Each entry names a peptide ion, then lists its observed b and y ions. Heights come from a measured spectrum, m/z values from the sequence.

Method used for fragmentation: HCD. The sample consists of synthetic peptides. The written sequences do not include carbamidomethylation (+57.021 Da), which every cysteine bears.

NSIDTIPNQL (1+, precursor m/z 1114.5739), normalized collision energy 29
202.082, 268 = b2
260.160, 1205 = y2
315.166, 693 = b3
374.203, 591 = y3
430.193, 556 = b4
471.256, 10000 = y4
531.241, 1295 = b5
584.340, 525 = y5
644.325, 327 = b6
983.479, 68 = b9

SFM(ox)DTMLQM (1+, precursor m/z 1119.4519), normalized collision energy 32
235.108, 8638 = b2
278.117, 3225 = y2
382.143, 5947 = b3
391.201, 1542 = y3
497.170, 7539 = b4
598.218, 10000 = b5
729.258, 6211 = b6
842.342, 2153 = b7

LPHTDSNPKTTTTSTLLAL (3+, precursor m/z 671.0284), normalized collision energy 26
132.102, 1766 = y1
203.139, 4150 = y2
211.144, 176 = b2
316.223, 602 = y3
348.203, 195 = b3
429.307, 91 = y4
546.278, 87 = b10 2+
564.278, 240 = b5
596.801, 126 = b11 2+
647.325, 282 = b12 2+
651.310, 67 = b6
697.849, 767 = b13 2+
741.365, 745 = b14 2+
765.353, 1389 = b7
791.889, 7075 = b15 2+
848.431, 10000 = b16 2+
862.405, 139 = b8
904.973, 2272 = b17 2+
940.492, 921 = b18 2+
990.500, 114 = b9
1091.548, 128 = b10
1192.596, 62 = b11

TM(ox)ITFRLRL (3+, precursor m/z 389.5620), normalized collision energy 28
132.102, 293 = y1
249.090, 527 = b2
279.198, 119 = y4 2+
288.203, 96 = y2
352.732, 332 = y5 2+
362.174, 101 = b3
401.287, 306 = y3
403.256, 6045 = y6 2+
459.798, 10000 = y7 2+
533.315, 3586 = y8 2+
805.504, 103 = y6

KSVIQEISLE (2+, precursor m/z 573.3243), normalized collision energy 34
148.060, 10000 = y1
216.134, 211 = b2
261.145, 4900 = y2
278.676, 283 = b5 2+
315.203, 603 = b3
343.198, 590 = b6 2+
348.177, 801 = y3
399.740, 117 = b7 2+
428.287, 1586 = b4
443.256, 1411 = b8 2+
461.261, 173 = y4
499.798, 54 = b9 2+
556.345, 1135 = b5
590.303, 84 = y5
685.388, 2974 = b6
718.362, 104 = y6
798.472, 2103 = b7
885.504, 3650 = b8
998.588, 877 = b9

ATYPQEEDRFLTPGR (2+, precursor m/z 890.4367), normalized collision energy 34
173.092, 3352 = b2
175.119, 10000 = y1
329.193, 7349 = y3
423.751, 8193 = y7 2+
430.241, 3074 = y4
481.264, 2925 = y8 2+
545.786, 3381 = y9 2+
690.393, 5400 = y6
722.863, 8242 = y12 2+
804.394, 4080 = y13 2+